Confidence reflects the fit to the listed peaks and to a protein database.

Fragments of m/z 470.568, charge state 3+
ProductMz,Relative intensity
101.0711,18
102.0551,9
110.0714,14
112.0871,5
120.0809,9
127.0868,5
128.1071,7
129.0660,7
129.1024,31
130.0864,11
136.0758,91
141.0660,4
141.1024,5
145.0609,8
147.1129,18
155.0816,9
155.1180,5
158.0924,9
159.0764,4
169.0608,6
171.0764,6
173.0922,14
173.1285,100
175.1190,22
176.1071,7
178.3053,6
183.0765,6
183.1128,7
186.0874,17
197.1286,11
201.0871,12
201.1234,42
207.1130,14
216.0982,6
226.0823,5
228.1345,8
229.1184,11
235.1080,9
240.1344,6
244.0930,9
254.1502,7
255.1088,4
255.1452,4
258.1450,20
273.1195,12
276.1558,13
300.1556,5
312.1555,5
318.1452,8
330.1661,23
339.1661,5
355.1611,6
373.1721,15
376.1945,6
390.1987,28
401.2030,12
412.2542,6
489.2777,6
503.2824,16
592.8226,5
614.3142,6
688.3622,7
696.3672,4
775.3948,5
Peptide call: TVEAYASGQINEK
ID confidence: near certain
Modified residues: none | Formula: C60H96N16O23 | Intensity explained: 77% | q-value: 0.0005 | Residues the ladder does not order: T1-V2, Y5-A6, G8-Q9
Fragment assignments: 147.11 [y1 +K], 276.16 [y2 +E], 390.20 [y3 +N], 503.28 [y4 +I], 688.36 [y6 +GQ], 775.39 [y7 +S], 201.12 [b2 +TV], 330.17 [b3 +E], 401.20 [b4 +A], 129.10 [y1-18], 130.09 [y1-17], 258.15 [y2-18], 373.17 [y3-17], 614.31 [y5-17], 183.11 [b2-18], 312.16 [b3-18], 173.13 [a2], 141.07 [int AS-18], 145.06 [int SG], 158.09 [int GQ-28], 159.08 [int AS], 173.09 [int EA-28], 183.08 [int EA-18], 186.09 [int GQ], 201.09 [int EA], 207.11 [int AY-28], 216.10 [int ASG], 226.08 [int NE-18], 228.13 [int IN], 229.12 [int VE], 235.11 [int AY], 244.09 [int NE], 255.11 [int SGQ-18], 273.12 [int SGQ], 300.16 [int VEA], 101.07 [Imm-Q], 102.06 [Imm-E], 136.08 [Imm-Y]

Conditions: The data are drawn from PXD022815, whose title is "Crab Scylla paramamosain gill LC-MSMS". The material is from Scylla paramamosain. Gill proteins extracted with 8 M urea and sonication, cleaned up, separated by SDS-PAGE in five fractions, in-gel trypsin digestion, fractions pooled; C18 nanoLC with 194 min gradient on Orbitrap Fusion Lumos, DDA HCD; MaxQuant LFQ. Peptides were produced with trypsin as the protease. Fragmentation: HCD; instrument: Orbitrap Fusion Lumos.